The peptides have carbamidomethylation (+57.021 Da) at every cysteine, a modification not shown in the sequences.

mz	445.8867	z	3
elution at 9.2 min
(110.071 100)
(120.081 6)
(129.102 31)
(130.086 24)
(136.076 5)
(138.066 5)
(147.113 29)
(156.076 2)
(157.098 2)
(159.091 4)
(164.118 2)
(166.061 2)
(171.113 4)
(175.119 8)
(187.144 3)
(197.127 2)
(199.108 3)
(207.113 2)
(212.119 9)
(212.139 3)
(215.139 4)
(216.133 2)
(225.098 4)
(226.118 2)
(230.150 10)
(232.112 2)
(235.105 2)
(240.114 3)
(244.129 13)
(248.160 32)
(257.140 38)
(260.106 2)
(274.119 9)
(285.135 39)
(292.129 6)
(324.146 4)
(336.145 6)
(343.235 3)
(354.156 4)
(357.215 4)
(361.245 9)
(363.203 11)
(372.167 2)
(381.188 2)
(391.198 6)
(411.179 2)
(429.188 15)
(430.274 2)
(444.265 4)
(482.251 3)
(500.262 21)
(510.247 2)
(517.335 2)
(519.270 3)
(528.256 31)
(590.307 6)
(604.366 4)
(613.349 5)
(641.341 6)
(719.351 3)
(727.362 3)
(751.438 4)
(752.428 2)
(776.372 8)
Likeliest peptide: HSPTWHCVVGR
How sure: very strong
Other contenders: none found
Modifications: only the fixed ones
Calculated mass: 1334.6302 Da
Bonds covered: 5 of 10
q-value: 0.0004
Taxon: Clonorchis sinensis
Observed mass: 1334.638 Da
Ion assignments: 110.071: immonium H | 159.091: immonium W | 175.119: y1 | 225.098: b2 | 430.274: y4 | 590.307: y5 | 727.362: y6

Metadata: Species listed for the study: Rattus norvegicus and Clonorchis sinensis. Sample conditions: time: adult stage. Proteolysis was carried out with trypsin. Data acquired on LTQ Orbitrap Elite.